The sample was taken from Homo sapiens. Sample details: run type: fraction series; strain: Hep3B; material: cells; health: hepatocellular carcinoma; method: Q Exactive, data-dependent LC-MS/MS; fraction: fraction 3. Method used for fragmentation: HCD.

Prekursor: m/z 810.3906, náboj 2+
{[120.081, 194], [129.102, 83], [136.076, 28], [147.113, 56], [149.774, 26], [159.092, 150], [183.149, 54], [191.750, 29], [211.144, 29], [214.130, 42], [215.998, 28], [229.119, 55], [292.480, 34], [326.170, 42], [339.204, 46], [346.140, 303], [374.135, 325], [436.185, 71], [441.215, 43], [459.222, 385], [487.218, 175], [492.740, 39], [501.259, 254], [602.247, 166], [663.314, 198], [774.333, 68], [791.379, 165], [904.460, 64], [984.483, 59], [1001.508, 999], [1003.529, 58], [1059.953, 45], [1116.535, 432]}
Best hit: QN(+0.98)FIDPLQNLC(+57.02)EK, 0.98
Modified residues: deamidation on N2 and carbamidomethylation on C11
Elemental formula: C70H110N18O24S
Mass error: +0.3 ppm
Matched intensity: 74%
Bond coverage: 7 of 12
Protein's organism: Homo sapiens
Observed mass: 1618.767 Da
Peak annotations:
{[120.081, 194] imm F, [129.102, 83] y1-H2O+, [136.076, 28] ?, [147.113, 56] y1+, [149.774, 26] ?, [159.092, 150] ?, [183.149, 54] int(PL-CO), [191.750, 29] ?, [211.144, 29] int(PL), [214.130, 42] ?, [215.998, 28] ?, [229.119, 55] int(ID), [292.480, 34] ?, [326.170, 42] int(IDP), [339.204, 46] int(PLQ), [346.140, 303] ?, [374.135, 325] b3-NH3+, [436.185, 71] y3+, [441.215, 43] ?, [459.222, 385] ?, [487.218, 175] b4-NH3+, [492.740, 39] y8-NH3++, [501.259, 254] y8++, [602.247, 166] b5-NH3+, [663.314, 198] y5+, [774.333, 68] ?, [791.379, 165] y6+, [904.460, 64] y7+, [984.483, 59] y8-NH3+, [1001.508, 999] y8+, [1003.529, 58] ?, [1059.953, 45] ?, [1116.535, 432] y9+}